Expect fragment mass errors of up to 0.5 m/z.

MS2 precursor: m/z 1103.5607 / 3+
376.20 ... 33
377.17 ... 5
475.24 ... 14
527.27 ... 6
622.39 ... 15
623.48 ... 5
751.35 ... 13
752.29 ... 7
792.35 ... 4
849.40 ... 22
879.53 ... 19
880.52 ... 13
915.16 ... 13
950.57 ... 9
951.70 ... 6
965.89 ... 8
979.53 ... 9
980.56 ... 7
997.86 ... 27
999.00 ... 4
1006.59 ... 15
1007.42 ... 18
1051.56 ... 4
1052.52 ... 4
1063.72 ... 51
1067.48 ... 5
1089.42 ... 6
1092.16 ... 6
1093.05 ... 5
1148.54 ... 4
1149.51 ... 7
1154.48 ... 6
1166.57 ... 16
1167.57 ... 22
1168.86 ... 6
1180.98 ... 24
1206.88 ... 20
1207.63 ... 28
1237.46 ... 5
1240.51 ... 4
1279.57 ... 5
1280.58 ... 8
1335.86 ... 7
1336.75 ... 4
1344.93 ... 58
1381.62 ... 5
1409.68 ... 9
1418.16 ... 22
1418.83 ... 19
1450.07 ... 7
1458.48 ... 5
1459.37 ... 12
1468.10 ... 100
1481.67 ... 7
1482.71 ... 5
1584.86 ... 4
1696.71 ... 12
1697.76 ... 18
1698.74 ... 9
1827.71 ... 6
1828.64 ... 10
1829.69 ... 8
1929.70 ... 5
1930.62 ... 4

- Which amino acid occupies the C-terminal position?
  K, that is, lysine.

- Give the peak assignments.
  y1 376.20
y2 475.24
y3 622.39
y4 751.35
y5 879.53
y6 950.57
y7 1051.56
y8 1166.57
y11 1481.67
b3 527.27
b6 979.53
b9 1240.51
b12^2 792.35
b13 1696.71
b13^2 849.40
b14 1827.71
b23^2 1418.16
y8-18 1148.54
y8-17 1149.51
b16-18^2 1006.59
y1 13C 377.17
y3 13C 623.48
y4 13C 752.29
y5 13C 880.52
y6 13C 951.70
b6 13C 980.56
y11 13C 1482.71

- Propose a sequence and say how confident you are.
  (+229.16)-ALIC(+57.02)EYSSSLDDIMTTLDTAQEFVK(+229.16)
Confidence: 0.99
Alternative assignments: n/a

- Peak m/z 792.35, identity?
  The peak at m/z 792.35 comes from b12^2, that is, the first 12 residues (ALICEYSSSLDD), charge 2+.

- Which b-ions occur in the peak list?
  b3, b6, b9, b12, b13, b14 and b23.